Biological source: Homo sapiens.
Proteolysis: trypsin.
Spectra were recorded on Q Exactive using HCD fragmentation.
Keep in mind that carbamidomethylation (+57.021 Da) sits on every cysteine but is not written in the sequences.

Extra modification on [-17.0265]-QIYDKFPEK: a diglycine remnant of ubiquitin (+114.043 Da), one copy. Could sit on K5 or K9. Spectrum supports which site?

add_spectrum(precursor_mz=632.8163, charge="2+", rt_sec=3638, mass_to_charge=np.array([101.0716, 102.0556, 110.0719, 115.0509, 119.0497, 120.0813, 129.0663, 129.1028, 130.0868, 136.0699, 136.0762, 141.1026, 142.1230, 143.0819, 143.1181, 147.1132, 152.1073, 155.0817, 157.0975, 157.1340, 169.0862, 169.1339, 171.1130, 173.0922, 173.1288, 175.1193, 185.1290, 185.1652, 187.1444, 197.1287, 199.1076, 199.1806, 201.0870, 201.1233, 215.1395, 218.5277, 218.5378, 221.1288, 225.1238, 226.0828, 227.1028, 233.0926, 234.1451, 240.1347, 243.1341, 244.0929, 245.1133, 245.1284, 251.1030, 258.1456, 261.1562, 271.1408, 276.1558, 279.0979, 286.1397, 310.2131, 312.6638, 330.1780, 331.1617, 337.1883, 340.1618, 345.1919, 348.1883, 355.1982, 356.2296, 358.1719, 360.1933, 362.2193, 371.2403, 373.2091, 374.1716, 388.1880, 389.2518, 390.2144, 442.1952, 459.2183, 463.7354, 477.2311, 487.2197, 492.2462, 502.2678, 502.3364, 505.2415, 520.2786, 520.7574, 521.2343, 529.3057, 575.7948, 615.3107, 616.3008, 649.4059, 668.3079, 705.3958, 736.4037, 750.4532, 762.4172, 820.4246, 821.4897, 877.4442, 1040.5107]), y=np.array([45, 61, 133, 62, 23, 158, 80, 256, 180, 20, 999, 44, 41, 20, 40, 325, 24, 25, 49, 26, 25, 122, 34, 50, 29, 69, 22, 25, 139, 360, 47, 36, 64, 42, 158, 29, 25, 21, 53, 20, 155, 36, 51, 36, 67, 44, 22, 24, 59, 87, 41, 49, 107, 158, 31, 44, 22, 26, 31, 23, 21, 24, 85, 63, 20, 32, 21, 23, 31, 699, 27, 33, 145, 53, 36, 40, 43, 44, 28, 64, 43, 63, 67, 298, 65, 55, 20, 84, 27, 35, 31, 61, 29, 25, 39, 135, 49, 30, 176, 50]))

The residue carrying it is K5: [-17.0265]-QIYDK[+114.0429]FPEK. Modification at K5 explains y1 at 147.1132, y3 at 373.2091 and y4 at 520.2786; modification at K9 does not.

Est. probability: 99%
Peak assignments:
147.11,y1
276.16,y2
373.21,y3
520.28,y4
762.42,y5
877.44,y6
1040.51,y7
520.76,y7 2+
225.12,b2
388.19,b3
129.10,y1-H2O
130.09,y1-NH3
258.15,y2-H2O
355.20,y3-H2O
502.27,y4-H2O
197.13,a2
360.19,a3
199.11,PE-CO internal
227.10,PE internal
245.13,FP internal
251.10,YD-CO internal
279.10,YD internal
330.18,DK[+114.0429]-CO internal
358.17,DK[+114.0429] internal
362.22,K[+114.0429]F-CO internal
374.17,FPE internal
390.21,K[+114.0429]F internal
505.24,DK[+114.0429]F internal
521.23,YDK[+114.0429] internal
668.31,YDK[+114.0429]F internal
101.07,imm. Q
102.06,imm. E
120.08,imm. F
136.08,imm. Y